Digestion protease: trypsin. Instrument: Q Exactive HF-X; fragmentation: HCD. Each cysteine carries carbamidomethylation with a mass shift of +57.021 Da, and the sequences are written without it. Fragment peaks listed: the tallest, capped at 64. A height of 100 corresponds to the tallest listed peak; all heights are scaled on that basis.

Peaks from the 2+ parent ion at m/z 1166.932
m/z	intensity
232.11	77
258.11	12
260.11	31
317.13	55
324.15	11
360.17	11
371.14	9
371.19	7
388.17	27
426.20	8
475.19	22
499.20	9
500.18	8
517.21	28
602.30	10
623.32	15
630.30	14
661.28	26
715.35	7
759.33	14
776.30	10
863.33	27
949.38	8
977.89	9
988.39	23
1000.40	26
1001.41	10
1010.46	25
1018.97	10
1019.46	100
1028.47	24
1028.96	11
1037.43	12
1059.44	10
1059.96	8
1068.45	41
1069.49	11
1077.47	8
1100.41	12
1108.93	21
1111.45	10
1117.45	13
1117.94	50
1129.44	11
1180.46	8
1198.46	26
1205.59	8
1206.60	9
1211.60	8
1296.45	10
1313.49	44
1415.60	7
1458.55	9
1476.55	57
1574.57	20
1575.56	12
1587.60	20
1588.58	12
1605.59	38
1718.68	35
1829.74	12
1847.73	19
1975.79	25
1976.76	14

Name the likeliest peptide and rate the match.
CVGAELEYDS(+79.97)EHSDWHGFD, secure

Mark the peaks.
475.19: y4; 661.28: y5; 776.30: y6; 863.33: y7; 1000.40: y8; 1129.44: y9; 1296.45: y10; 260.11: b2; 317.13: b3; 388.17: b4; 517.21: b5; 630.30: b6; 759.33: b7; 1037.43: b9; 1100.41: b18++; 1198.46: y10-H3PO4; 1313.49: y11-H3PO4; 1476.55: y12-H3PO4; 1605.59: y13-H3PO4; 1718.68: y14-H3PO4; 1847.73: y15-H3PO4; 1975.79: y17-H3PO4; 988.39: y17-H3PO4++; 499.20: b5-H2O; 949.38: b16-H3PO4++; 977.89: b17-H3PO4++; 232.11: a2; 360.17: a4; 602.30: a6; 1117.94: prec-H3PO4++; 258.11: int GAE; 324.15: int WH; 371.19: int GAEL

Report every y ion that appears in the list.
y4, y5, y6, y7, y8, y9 and y10.